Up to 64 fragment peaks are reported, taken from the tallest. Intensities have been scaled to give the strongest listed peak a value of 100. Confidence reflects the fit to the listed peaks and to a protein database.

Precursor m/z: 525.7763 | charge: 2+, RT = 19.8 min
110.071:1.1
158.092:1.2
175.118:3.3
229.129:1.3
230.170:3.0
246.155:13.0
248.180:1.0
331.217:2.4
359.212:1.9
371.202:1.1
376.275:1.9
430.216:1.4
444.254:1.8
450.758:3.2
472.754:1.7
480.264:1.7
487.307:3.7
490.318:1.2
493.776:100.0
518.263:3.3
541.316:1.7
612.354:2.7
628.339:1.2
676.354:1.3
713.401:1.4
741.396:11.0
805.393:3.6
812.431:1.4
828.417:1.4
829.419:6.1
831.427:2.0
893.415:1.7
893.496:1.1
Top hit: (tmt)-EM(ox)VAEAR
Estimated confidence: 0.99
Close rivals: none
PTMs: a TMT 6/10/11-plex tag on the N-terminus and oxidation on M2
Elemental formula: C40[13C]4H76N11[15N]O15S
Monoisotopic mass: 1049.5378 Da
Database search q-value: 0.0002
Species: Felis catus
Residues the ladder does not order: M2-A4
What each peak is: y1-NH3 = 158.092, y1 = 175.118, y2-NH3 = 229.129, whole tag = 230.170, y2 = 246.155, a1 = 331.217, b1 = 359.212, precursor-CH4SO^2 = 493.776, b3-CH4SO = 541.316, b4-CH4SO = 612.354, y6-CH4SO = 628.339, b4 = 676.354, b5-CH4SO = 741.396, b5 = 805.393, b6-CH4SO = 812.431

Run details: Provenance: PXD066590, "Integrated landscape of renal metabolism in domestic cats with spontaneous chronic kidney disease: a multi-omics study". organism=Felis catus. Sample conditions: material: kidney cortex. Proteins were digested with trypsin. The measurements were made on Orbitrap Fusion Lumos.